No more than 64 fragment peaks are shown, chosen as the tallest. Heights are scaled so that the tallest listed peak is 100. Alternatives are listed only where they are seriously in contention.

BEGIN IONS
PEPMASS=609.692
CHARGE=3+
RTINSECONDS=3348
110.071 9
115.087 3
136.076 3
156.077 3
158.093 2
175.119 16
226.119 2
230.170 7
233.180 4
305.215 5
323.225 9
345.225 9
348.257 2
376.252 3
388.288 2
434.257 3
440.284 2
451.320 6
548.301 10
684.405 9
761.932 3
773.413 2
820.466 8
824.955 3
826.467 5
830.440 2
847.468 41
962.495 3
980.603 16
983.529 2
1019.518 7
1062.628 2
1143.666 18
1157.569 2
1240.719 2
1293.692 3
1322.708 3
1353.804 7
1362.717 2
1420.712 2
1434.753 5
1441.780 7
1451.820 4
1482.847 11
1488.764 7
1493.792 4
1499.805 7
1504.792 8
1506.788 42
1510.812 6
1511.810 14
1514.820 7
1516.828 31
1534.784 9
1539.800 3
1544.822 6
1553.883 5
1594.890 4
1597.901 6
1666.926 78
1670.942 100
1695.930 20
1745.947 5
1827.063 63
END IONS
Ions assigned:
m/z 175.119: y1 +R
m/z 345.225: y3 +AV
m/z 684.405: y6 +PLE
m/z 847.468: y7 +Y
m/z 962.495: y8 +D
m/z 1019.518: y9 +G
m/z 1451.820: y10 +K(+304.21)
m/z 376.252: b1 +(+304.21)-A
m/z 980.603: b4 +K(+304.21)GD
m/z 1143.666: b5 +Y
m/z 1240.719: b6 +P
m/z 1353.804: b7 +L
m/z 1482.847: b8 +E
m/z 1553.883: b9 +A
m/z 158.093: y1-NH3
m/z 830.440: y7-NH3
m/z 348.257: a1
m/z 1827.063: prec
m/z 136.076: Imm-Y
m/z 305.215: intact tag
Proposed peptide: (+304.21)-AK(+304.21)GDYPLEAVR
Confidence: 0.99
PTMs: a TMTpro tag on the N-terminus and a TMTpro tag on K2; Formula: C70[13C]14H137N17[15N]4O23; Cleavages seen: 10 of 10

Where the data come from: Sample organism: Rattus norvegicus. Experimental condition: material: hippocampus; time: young adult (8 weeks old at start); tmt mix: ethanol gavage and water gavage rats; fraction: 4. enzyme=trypsin. Instrument used: Q Exactive HF.